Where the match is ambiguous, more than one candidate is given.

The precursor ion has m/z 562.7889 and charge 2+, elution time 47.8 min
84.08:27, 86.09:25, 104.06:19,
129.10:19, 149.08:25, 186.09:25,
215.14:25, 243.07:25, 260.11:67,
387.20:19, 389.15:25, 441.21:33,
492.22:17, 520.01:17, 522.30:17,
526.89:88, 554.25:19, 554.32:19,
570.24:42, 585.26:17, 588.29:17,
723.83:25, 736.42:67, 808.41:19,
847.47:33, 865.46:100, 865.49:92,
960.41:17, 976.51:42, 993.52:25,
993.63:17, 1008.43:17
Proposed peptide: MQETLDFIK - 99%
Molecular formula: C50H81N11O16S; Error: +4.4 ppm; Matched intensity: 51%; Bonds covered: 4 of 8; Precursor neutral mass: 1123.563 Da; Residues the ladder does not order: T4-L5, D6-K9
Peak annotations:
y7	865.46
b2	260.11
y6	736.42
y8-NH3	976.51
y7-H2O	847.47
K-NH3 immonium	84.08
b2-NH3	243.07
b3	389.15
L/I immonium	86.09
y8	993.52
a1	104.06
y1-H2O	129.10
prec-NH3²⁺	554.25
y4	522.30
b5-H2O	585.26

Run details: Recorded for this sample: organism: Helicobacter pylori. The protein sample was treated with trypsin for digestion.